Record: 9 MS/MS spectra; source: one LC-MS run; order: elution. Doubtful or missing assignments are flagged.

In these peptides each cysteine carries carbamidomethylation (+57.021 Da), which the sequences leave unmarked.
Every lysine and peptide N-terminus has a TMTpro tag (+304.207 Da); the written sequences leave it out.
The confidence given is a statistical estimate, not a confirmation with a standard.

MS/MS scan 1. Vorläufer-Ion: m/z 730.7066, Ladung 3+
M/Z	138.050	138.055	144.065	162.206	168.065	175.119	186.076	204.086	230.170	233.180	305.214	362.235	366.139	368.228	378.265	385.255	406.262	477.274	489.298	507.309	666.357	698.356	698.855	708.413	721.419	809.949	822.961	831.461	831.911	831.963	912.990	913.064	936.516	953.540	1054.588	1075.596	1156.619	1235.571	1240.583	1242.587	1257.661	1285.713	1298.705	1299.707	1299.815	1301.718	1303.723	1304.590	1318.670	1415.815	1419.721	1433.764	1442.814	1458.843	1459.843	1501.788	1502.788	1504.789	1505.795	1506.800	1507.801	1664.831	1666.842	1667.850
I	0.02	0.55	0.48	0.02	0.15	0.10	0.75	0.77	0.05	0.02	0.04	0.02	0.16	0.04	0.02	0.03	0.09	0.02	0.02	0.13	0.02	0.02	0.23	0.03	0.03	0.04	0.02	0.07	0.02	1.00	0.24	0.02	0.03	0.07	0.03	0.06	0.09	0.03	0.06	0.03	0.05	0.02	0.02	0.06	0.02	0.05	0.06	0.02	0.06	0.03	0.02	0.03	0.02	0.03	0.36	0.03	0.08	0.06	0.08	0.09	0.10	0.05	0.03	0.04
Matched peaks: y1+ +R 175.119 | y3+ +PI 385.255 | y9+ 953.540 | y9++ 477.274 | y10+ +T 1054.588 | b1+ +T 406.262 | b2+ +T 507.309 | b8+ 1075.596 | y3-NH3+ 368.228 | y9-NH3+ 936.516 | b2-H2O+ 489.298 | a1+ 378.265 | HexNAc fragment oxonium 138.055 | HexNAc fragment oxonium 144.065 | HexNAc-2H2O oxonium 168.065 | HexNAc-H2O oxonium 186.076 | HexNAc oxonium 204.086 | HexHexNAc oxonium 366.139 | Y1++ 831.963 | Y0+ 1459.843 | intact tag 305.214
Proposed peptide: TTPPTTATPIR with O-linked sugar of composition HexNAc2Hex2 (+730.264 Da) (unlocalised), 0.90

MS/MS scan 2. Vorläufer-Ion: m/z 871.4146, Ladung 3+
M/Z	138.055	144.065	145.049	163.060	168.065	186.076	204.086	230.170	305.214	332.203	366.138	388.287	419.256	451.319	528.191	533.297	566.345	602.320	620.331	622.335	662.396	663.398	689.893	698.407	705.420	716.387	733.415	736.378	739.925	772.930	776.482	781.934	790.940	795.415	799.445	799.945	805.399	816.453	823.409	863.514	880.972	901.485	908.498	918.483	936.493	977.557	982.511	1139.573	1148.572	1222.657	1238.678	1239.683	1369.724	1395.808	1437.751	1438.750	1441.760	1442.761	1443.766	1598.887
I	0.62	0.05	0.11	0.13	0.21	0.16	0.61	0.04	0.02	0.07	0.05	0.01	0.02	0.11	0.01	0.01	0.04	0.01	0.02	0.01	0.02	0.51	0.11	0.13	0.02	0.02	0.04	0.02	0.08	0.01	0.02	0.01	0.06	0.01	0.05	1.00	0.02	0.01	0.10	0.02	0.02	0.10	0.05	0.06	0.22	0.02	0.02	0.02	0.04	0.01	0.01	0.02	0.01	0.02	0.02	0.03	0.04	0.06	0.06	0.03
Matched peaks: y1+ +K 451.319 | y2+ +D 566.345 | y3+ +P 663.398 | y3++ 332.203 | y4+ +I 776.482 | y5+ +S 863.514 | y6+ +N 977.557 | b1+ +N 419.256 | b2+ +N 533.297 | b3+ +S 620.331 | b4+ +I 733.415 | b3-H2O+ 602.320 | b4-NH3+ 716.387 | a4+ 705.420 | HexNAc fragment oxonium 138.055 | HexNAc fragment oxonium 144.065 | HexNAc-2H2O oxonium 168.065 | HexNAc-H2O oxonium 186.076 | HexNAc oxonium 204.086 | HexHexNAc oxonium 366.138 | Hex2HexNAc oxonium 528.191 | Y0++ 698.407 | Y1++ 799.945 | Y2++ 901.485 | Y3++ 982.511 | Y0+ 1395.808 | Y1+ 1598.887 | intact tag 305.214
Proposed peptide: N(HexNAc2Hex5)NSIPDK, 0.90

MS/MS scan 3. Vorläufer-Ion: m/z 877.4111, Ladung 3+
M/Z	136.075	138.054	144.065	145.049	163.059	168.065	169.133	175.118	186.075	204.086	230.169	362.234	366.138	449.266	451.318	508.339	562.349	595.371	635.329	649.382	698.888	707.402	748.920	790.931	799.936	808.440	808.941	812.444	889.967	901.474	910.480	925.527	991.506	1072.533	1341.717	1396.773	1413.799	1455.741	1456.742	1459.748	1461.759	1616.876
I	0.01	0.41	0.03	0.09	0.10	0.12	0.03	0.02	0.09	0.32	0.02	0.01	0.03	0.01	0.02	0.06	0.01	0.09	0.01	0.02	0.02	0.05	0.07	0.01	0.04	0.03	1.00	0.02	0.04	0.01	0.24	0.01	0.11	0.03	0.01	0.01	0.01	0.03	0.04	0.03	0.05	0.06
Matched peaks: y1+ +R 175.118 | b1+ +G 362.234 | b2+ +S 449.266 | b3+ +L 562.349 | b4+ +S 649.382 | b5+ +Y 812.444 | b6+ +L 925.527 | HexNAc fragment oxonium 138.054 | HexNAc fragment oxonium 144.065 | HexNAc-2H2O oxonium 168.065 | HexNAc-H2O oxonium 186.075 | HexNAc oxonium 204.086 | HexHexNAc oxonium 366.138 | Y0++ 707.402 | Y1++ 808.941 | Y2++ 910.480 | Y3++ 991.506 | Y4++ 1072.533 | Y0+ 1413.799 | Y1+ 1616.876 | imm. Y 136.075
Proposed peptide: GSLSYLN(HexNAc2Hex5)VTR, 0.90

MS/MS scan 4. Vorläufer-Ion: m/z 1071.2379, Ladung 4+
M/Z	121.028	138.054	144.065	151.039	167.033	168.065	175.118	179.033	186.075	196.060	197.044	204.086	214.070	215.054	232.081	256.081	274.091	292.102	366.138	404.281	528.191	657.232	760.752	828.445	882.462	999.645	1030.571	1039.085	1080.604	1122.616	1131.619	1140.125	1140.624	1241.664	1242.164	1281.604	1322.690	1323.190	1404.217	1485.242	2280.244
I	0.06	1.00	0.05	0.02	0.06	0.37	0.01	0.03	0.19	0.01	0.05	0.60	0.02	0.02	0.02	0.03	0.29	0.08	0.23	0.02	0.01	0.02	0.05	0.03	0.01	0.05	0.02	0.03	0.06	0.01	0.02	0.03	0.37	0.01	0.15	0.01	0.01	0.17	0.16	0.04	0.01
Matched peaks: y1+ +R 175.118 | b1+ +V 404.281 | b3+ +YK 999.645 | y12-H2O++ 828.445 | HexNAc fragment oxonium 138.054 | HexNAc fragment oxonium 144.065 | HexNAc-2H2O oxonium 168.065 | HexNAc-H2O oxonium 186.075 | HexNAc oxonium 204.086 | NeuAc-H2O oxonium 274.091 | NeuAc oxonium 292.102 | HexHexNAc oxonium 366.138 | Hex2HexNAc oxonium 528.191 | HexHexNAcNeuAc oxonium 657.232 | Y1+++ 760.752 | Y3+++ 882.462 | Y0++ 1039.085 | Y1++ 1140.624 | Y2++ 1242.164 | Y3++ 1323.190 | Y4++ 1404.217 | Y5++ 1485.242 | Y1+ 2280.244
Proposed peptide: VYKPSAGN(HexNAc4Hex5NeuAc2)NSLYR, 0.90

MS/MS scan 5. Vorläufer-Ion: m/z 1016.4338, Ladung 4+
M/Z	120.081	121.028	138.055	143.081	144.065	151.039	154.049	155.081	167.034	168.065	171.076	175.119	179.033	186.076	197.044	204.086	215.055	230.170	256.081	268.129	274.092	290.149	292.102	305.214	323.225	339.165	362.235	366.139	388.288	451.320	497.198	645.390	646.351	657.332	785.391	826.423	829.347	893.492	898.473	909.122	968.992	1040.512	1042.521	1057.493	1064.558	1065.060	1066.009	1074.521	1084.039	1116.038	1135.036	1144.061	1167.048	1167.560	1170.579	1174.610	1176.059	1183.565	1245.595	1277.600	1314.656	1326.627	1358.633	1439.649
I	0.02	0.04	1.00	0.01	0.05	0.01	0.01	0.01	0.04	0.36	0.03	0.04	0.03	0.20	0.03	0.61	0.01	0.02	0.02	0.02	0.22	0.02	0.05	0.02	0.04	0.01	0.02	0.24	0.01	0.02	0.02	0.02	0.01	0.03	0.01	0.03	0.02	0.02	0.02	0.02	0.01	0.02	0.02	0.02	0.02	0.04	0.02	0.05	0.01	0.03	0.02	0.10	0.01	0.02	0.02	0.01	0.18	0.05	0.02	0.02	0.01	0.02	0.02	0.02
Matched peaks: y1+ +R 175.119 | y5+ 646.351 | b1+ +G 362.235 | b5+ 826.423 | b7+ +CA 1057.493 | b8+ +L 1170.579 | y9-NH3+ 1074.521 | HexNAc fragment oxonium 138.055 | HexNAc fragment oxonium 144.065 | HexNAc-2H2O oxonium 168.065 | HexNAc-H2O oxonium 186.076 | HexNAc oxonium 204.086 | NeuAc-H2O oxonium 274.092 | NeuAc oxonium 292.102 | HexHexNAc oxonium 366.139 | Y1++ 1176.059 | Y2++ 1277.600 | Y3++ 1358.633 | Y4++ 1439.649 | imm. F 120.081 | intact tag 305.214
Proposed peptide: GTFTDCALAN(HexNAc4Hex5NeuAc1)M(ox)TEQIR with an M+1 precursor, 0.90

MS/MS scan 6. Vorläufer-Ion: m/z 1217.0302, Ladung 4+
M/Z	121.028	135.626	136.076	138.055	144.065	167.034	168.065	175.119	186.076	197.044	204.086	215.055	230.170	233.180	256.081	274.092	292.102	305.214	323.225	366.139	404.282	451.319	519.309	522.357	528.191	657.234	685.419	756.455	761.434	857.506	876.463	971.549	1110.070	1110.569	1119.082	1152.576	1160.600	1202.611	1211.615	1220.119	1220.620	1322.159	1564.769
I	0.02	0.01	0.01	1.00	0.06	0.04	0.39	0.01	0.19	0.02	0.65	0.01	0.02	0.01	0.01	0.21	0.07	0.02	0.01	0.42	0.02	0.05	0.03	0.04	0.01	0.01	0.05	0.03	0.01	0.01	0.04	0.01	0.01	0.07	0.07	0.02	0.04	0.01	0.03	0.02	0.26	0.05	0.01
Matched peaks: y1+ +K 451.319 | y2+ +A 522.357 | y3+ +Y 685.419 | y4+ +A 756.455 | y5+ +T 857.506 | y6+ +N 971.549 | b1+ +V 404.282 | b2+ +D 519.309 | b4+ +LE 761.434 | b5+ +D 876.463 | b7+ +FE 1152.576 | HexNAc fragment oxonium 138.055 | HexNAc fragment oxonium 144.065 | HexNAc-2H2O oxonium 168.065 | HexNAc-H2O oxonium 186.076 | HexNAc oxonium 204.086 | NeuAc-H2O oxonium 274.092 | NeuAc oxonium 292.102 | HexHexNAc oxonium 366.139 | Hex2HexNAc oxonium 528.191 | HexHexNAcNeuAc oxonium 657.234 | Y0++ 1119.082 | Y1++ 1220.620 | Y2++ 1322.159 | imm. Y 136.076 | intact tag 305.214
Proposed peptide: VDLEDFENNTAYAK plus an N-glycan near 2628 Da; its composition is open, 0.90

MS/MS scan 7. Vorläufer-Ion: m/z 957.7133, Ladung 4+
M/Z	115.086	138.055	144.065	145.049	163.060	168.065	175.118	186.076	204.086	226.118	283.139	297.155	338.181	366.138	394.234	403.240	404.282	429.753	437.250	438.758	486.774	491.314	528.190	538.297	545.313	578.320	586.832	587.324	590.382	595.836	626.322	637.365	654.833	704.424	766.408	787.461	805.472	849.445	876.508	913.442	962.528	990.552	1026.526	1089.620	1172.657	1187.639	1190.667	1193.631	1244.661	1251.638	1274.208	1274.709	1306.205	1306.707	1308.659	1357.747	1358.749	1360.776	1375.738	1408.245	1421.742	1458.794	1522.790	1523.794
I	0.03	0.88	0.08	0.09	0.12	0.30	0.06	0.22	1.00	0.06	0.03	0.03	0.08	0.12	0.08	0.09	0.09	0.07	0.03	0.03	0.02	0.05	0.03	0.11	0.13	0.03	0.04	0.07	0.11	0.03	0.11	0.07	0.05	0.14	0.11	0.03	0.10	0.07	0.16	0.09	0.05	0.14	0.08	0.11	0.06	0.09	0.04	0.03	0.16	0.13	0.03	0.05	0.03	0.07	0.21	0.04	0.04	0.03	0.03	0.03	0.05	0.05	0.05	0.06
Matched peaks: nothing assigned
Proposed peptide: none found

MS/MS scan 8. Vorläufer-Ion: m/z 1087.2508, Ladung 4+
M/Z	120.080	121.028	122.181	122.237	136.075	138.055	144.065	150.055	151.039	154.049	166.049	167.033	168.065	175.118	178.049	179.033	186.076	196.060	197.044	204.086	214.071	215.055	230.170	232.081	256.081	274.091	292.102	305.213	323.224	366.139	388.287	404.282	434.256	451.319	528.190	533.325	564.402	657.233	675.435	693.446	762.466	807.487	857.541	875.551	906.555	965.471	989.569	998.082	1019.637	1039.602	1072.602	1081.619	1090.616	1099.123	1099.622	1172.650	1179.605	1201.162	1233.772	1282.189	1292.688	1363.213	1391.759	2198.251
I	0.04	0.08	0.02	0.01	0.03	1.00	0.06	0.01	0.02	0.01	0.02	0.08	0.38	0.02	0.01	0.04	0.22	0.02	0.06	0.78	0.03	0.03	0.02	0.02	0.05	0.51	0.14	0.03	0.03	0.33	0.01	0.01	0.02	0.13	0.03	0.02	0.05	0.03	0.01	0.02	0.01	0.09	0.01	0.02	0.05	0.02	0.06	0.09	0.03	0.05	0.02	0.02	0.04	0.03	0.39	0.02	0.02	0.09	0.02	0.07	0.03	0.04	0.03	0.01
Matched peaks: y1+ +K 451.319 | y2+ +L 564.402 | y3+ +E 693.446 | y4+ +N 807.487 | y5+ +V 906.555 | y6+ +L 1019.637 | y8+ +TL 1233.772 | b1+ +E 434.256 | b2+ +V 533.325 | y3-H2O+ 675.435 | HexNAc fragment oxonium 138.055 | HexNAc fragment oxonium 144.065 | HexNAc-2H2O oxonium 168.065 | HexNAc-H2O oxonium 186.076 | HexNAc oxonium 204.086 | NeuAc-H2O oxonium 274.091 | NeuAc oxonium 292.102 | HexHexNAc oxonium 366.139 | Hex2HexNAc oxonium 528.190 | HexHexNAcNeuAc oxonium 657.233 | Y0++ 998.082 | Y1++ 1099.622 | Y1+Fuc++ 1172.650 | Y2++ 1201.162 | Y3++ 1282.189 | Y4++ 1363.213 | Y1+ 2198.251 | intact tag 305.213
Proposed peptide: EVN(HexNAc4Hex5Fuc1NeuAc2)DTLLVNELK, 0.90

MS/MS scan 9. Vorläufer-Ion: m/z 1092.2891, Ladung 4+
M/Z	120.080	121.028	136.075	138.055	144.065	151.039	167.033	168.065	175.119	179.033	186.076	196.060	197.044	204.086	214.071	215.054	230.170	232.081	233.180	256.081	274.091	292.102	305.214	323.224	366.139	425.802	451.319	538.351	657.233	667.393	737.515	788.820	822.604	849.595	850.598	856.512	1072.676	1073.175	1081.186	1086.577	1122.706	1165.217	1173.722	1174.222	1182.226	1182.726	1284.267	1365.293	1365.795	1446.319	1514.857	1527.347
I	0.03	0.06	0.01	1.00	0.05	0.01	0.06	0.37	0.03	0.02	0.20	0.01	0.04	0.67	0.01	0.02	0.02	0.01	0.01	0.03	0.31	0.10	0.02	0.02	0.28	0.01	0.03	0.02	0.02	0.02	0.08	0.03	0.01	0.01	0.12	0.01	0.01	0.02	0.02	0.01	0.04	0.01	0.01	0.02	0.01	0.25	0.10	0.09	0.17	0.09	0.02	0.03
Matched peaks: y1+ +R 175.119 | b1+ +K 737.515 | b2+ +L 850.598 | b2++ 425.802 | a2+ 822.604 | HexNAc fragment oxonium 138.055 | HexNAc fragment oxonium 144.065 | HexNAc-2H2O oxonium 168.065 | HexNAc-H2O oxonium 186.076 | HexNAc oxonium 204.086 | NeuAc-H2O oxonium 274.091 | NeuAc oxonium 292.102 | HexHexNAc oxonium 366.139 | HexHexNAcNeuAc oxonium 657.233 | Y1+++ 788.820 | Y2+++ 856.512 | Y0++ 1081.186 | Y1++ 1182.726 | Y2++ 1284.267 | Y3++ 1365.293 | Y4++ 1446.319 | Y5++ 1527.347 | imm. F 120.080 | intact tag 305.214 | Y3++ isotope 1365.795
Proposed peptide: KLPPGLLAN(HexNAc4Hex5NeuAc2)FTLLR, 0.90

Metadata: The sample was taken from Homo sapiens. The enzyme used for digestion was trypsin. Acquisition: HCD on Orbitrap Exploris 480.